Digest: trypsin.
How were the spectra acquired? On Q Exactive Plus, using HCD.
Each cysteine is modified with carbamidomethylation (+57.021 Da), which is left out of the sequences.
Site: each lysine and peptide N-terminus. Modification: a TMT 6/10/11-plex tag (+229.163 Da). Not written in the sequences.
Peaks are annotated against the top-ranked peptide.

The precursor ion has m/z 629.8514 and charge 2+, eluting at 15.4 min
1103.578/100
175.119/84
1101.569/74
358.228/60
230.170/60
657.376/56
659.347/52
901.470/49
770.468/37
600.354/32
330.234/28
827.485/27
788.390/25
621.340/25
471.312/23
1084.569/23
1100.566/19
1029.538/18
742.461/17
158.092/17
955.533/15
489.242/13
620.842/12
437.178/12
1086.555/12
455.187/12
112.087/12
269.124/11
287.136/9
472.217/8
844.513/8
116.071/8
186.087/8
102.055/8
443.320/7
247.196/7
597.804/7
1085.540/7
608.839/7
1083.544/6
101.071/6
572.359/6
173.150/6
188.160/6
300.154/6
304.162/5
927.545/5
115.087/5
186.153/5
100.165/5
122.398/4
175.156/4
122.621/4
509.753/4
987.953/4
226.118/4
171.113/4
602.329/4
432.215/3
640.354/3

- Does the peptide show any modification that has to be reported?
  No, there is none to report.

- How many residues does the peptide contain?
  9 residues in total.

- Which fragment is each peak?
  * 101.07 = immonium Q
* 102.06 = immonium E
* 112.09 = immonium R-NH3
* 158.09 = y1-NH3
* 171.11 = int(GL)
* 175.12 = y1
* 186.09 = int(GQ)
* 230.17 = intact tag
* 287.14 = y2-NH3
* 300.15 = int(LEG)
* 304.16 = y2
* 330.23 = a1
* 358.23 = b1
* 432.22 = y3
* 443.32 = a2
* 471.31 = b2
* 472.22 = y4-NH3
* 489.24 = y4
* 572.36 = a3
* 600.35 = b3
* 602.33 = y5
* 620.84 = parent-H2O 2+
* 621.34 = parent-NH3 2+
* 640.35 = b4-NH3
* 657.38 = b4
* 659.35 = y6
* 742.46 = a5
* 770.47 = b5
* 788.39 = y7
* 827.49 = b6
* 901.47 = y8
* 927.55 = a7
* 955.53 = b7

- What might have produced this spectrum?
  QLEGLGQER [0.99]

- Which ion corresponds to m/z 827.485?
  For m/z 827.485, the assignment is b6: the first 6 residues (QLEGLG), charge 1+.

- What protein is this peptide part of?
  Keratin, type II cytoskeletal 8 (KRT8, A0A8V0ZQC1), residues 152 to 160.

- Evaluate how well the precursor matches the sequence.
  A theoretical m/z of 629.8513 puts the error at +0.2 ppm.